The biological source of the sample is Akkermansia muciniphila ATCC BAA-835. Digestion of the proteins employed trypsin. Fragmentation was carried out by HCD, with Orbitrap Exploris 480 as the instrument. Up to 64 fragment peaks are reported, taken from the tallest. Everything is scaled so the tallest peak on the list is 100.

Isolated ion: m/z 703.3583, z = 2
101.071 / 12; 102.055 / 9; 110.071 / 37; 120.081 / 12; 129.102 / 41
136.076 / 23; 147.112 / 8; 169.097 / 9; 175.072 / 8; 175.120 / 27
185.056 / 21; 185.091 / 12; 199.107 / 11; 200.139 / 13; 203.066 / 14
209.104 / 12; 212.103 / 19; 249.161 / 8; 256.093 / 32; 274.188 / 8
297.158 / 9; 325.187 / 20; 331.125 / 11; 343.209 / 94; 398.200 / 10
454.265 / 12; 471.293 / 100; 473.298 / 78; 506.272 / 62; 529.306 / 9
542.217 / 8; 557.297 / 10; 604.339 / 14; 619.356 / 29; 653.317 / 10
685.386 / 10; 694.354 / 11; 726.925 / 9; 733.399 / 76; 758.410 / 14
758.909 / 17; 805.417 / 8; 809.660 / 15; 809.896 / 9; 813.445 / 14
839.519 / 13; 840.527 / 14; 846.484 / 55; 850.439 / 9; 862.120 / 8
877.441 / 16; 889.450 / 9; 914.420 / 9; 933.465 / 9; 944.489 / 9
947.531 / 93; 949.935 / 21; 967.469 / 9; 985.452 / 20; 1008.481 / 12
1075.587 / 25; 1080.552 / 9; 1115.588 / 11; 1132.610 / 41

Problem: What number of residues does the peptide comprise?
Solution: 13 residues long.

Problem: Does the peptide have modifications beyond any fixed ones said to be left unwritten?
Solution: No, none to report.

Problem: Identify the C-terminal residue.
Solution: Arginine, symbol R.

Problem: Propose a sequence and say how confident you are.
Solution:
  DSAGQTLNLYPAR (0.99)

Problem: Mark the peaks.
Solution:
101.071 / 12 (Imm-Q); 102.055 / 9 (?); 110.071 / 37 (?); 120.081 / 12 (?); 129.102 / 41 (?)
136.076 / 23 (Imm-Y); 147.112 / 8 (?); 169.097 / 9 (internal-PA); 175.072 / 8 (a2); 175.120 / 27 (y1)
185.056 / 21 (b2-H2O); 185.091 / 12 (?); 199.107 / 11 (?); 200.139 / 13 (?); 203.066 / 14 (b2)
209.104 / 12 (?); 212.103 / 19 (?); 249.161 / 8 (?); 256.093 / 32 (b3-H2O); 274.188 / 8 (?)
297.158 / 9 (?); 325.187 / 20 (?); 331.125 / 11 (b4); 343.209 / 94 (y3); 398.200 / 10 (?)
454.265 / 12 (?); 471.293 / 100 (?); 473.298 / 78 (?); 506.272 / 62 (y4); 529.306 / 9 (?)
542.217 / 8 (b6-H2O); 557.297 / 10 (?); 604.339 / 14 (?); 619.356 / 29 (y5); 653.317 / 10 (?)
685.386 / 10 (?); 694.354 / 11 (precursor-H2O++); 726.925 / 9 (?); 733.399 / 76 (y6); 758.410 / 14 (?)
758.909 / 17 (?); 805.417 / 8 (?); 809.660 / 15 (?); 809.896 / 9 (?); 813.445 / 14 (?)
839.519 / 13 (?); 840.527 / 14 (?); 846.484 / 55 (y7); 850.439 / 9 (?); 862.120 / 8 (?)
877.441 / 16 (?); 889.450 / 9 (?); 914.420 / 9 (?); 933.465 / 9 (?); 944.489 / 9 (?)
947.531 / 93 (y8); 949.935 / 21 (?); 967.469 / 9 (?); 985.452 / 20 (?); 1008.481 / 12 (?)
1075.587 / 25 (y9); 1080.552 / 9 (?); 1115.588 / 11 (y10-NH3); 1132.610 / 41 (y10)

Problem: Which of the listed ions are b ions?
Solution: b2 and b4.